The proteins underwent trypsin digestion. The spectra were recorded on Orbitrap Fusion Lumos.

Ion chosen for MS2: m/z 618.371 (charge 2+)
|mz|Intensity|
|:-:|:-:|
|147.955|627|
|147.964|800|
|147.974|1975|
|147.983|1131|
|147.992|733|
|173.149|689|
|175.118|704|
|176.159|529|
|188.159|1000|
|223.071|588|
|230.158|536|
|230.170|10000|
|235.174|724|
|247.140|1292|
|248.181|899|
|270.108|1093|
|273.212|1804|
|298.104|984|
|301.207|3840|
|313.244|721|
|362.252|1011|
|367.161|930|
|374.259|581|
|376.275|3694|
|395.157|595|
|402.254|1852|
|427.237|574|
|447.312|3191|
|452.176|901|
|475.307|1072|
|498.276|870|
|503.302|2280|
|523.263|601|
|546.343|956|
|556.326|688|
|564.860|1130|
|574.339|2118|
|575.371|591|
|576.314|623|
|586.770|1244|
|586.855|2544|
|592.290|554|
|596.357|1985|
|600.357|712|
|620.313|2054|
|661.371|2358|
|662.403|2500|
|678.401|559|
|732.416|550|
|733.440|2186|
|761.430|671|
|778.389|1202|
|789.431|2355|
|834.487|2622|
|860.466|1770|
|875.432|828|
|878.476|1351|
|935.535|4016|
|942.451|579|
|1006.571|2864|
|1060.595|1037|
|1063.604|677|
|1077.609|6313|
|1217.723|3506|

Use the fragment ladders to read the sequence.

Given a precursor m/z of 618.371 and a charge of 2+, the neutral mass equals 1234.727 Da.

The y ladder begins at 19.018 (water plus a proton) and is read from the C-terminus:
y1 376.275: +357.257 = K(+229.16)
y2 447.312: +71.037 = A
y3 575.371: +128.059 = Q
y4 662.403: +87.032 = S
y5 733.440: +71.037 = A
y6 834.487: +101.047 = T
y7 935.535: +101.048 = T
From the last y ion to the intact peptide (MH+): 300.20 = A with the terminal +229.16

Stepping through the b ions from the N-terminus, beginning from a proton (1.007):
b1 301.207: +300.200 = A with the terminal +229.16
b2 402.254: +101.047 = T
b3 503.302: +101.048 = T
b4 574.339: +71.037 = A
b5 661.371: +87.032 = S
b6 789.431: +128.060 = Q
b7 860.466: +71.035 = A
What is left from the last b ion to MH+ less water: 357.26 = K(+229.16)

Peptide match (+229.16)-ATTASQAK(+229.16); calc. mass 1234.729 Da.

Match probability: 0.99
Assignments:
  376.275 y1 +K(+229.16)
  447.312 y2 +A
  575.371 y3 +Q
  662.403 y4 +S
  733.440 y5 +A
  834.487 y6 +T
  935.535 y7 +T
  301.207 b1 +(+229.16)-A
  402.254 b2 +T
  503.302 b3 +T
  574.339 b4 +A
  661.371 b5 +S
  789.431 b6 +Q
  860.466 b7 +A
  556.326 b4-H2O
  273.212 a1
  374.259 a2
  475.307 a3
  546.343 a4
  761.430 a6
  230.170 intact tag